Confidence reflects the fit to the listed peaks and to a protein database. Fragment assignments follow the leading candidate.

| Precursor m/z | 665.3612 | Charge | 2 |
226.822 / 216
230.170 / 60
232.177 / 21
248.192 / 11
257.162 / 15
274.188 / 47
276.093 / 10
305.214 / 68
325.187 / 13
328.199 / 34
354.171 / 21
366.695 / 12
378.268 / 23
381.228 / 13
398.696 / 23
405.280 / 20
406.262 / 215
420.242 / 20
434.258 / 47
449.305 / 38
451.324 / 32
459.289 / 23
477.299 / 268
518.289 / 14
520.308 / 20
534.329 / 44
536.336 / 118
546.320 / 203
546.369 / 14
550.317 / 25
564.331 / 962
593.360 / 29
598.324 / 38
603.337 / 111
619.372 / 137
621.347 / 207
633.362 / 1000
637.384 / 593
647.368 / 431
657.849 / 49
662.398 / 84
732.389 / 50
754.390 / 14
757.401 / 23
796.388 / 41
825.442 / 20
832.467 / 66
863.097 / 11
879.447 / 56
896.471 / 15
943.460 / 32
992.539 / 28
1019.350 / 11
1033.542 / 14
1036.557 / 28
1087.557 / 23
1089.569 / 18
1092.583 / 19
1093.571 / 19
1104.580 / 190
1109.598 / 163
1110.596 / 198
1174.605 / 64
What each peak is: 633.36 -> precursor-CH4SO 2+, 406.26 -> a1, 305.21 -> whole tag, 832.47 -> y8-CH4SO, 879.45 -> y8-NH3, 732.39 -> b5-CH4SO, 274.19 -> y2, 434.26 -> b1, 796.39 -> b5, 943.46 -> b6, 992.54 -> b7-CH4SO, 550.32 -> a3, 896.47 -> y8, 257.16 -> y2-NH3
Rank 1: (tmtpro)-EGSM(ox)AFLVR [high]
Error: -0.3 ppm
Matched intensity: 26%
Measured neutral mass: 1328.708 Da

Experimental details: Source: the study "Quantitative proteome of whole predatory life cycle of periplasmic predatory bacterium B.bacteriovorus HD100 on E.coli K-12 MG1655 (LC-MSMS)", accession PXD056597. This sample is of Bdellovibrio bacteriovorus HD100 origin. Recorded for this sample: strain: HD100 and K-12 MG1655; material: cell pellet; genotype: wild type; medium: Ca/HEPES buffer. The digest was prepared with trypsin. Recorded on Orbitrap Fusion Lumos.